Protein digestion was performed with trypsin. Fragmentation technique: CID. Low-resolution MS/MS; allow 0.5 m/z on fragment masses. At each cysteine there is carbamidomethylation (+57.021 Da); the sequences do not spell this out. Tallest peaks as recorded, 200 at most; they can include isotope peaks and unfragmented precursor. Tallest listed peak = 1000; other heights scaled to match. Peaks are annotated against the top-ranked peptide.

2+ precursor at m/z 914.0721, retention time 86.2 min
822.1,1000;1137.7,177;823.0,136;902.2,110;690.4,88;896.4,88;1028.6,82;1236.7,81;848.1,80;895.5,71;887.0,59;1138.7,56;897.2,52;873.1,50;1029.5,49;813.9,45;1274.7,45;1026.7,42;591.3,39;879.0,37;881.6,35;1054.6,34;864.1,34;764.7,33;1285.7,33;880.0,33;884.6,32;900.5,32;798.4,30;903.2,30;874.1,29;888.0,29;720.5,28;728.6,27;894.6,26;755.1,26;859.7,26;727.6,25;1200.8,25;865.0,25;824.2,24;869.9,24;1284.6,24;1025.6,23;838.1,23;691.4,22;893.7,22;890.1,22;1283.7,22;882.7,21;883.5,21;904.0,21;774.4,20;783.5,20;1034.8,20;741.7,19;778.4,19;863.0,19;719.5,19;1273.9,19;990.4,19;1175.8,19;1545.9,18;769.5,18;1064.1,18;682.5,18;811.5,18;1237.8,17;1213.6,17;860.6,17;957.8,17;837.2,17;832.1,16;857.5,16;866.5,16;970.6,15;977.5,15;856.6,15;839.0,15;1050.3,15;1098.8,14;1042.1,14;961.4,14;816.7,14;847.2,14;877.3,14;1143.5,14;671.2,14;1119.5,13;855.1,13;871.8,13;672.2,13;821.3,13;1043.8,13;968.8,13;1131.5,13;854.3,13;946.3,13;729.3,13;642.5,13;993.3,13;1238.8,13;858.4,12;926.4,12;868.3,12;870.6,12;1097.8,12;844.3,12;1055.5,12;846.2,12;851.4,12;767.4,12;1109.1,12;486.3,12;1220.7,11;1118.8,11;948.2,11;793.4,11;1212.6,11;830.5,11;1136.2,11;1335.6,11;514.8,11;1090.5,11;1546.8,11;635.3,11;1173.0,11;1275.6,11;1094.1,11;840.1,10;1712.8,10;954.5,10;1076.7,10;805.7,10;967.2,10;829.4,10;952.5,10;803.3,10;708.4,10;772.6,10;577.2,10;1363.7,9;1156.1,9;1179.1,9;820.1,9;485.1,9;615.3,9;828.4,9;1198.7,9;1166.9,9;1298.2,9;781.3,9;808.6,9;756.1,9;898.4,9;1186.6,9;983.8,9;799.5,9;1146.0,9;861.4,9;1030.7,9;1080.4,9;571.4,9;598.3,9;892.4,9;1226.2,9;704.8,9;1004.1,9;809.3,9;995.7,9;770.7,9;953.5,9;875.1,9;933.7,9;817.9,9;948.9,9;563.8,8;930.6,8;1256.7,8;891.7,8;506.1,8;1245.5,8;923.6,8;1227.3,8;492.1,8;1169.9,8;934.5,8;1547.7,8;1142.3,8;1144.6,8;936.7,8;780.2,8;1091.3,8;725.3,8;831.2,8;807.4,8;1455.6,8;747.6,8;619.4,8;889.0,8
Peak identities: 822.1 y16++; 1137.7 y11+; 690.4 b7+; 1236.7 y12+; 1138.7 y11+ iso1; 591.3 b6+; 900.5 b9+; 1284.6 b13+; 691.4 b7+ iso1; 1237.8 y12+ iso1
Possible peptides:
* IAPPLVVPLPTGELLLGK: 95%
Elemental formula: C88H151N19O22
Calculated mass: 1826.1281 Da
Matched intensity: 31%
Backbone bonds with an ion: 5 of 17
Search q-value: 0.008
Precursor neutral mass: 1826.130 Da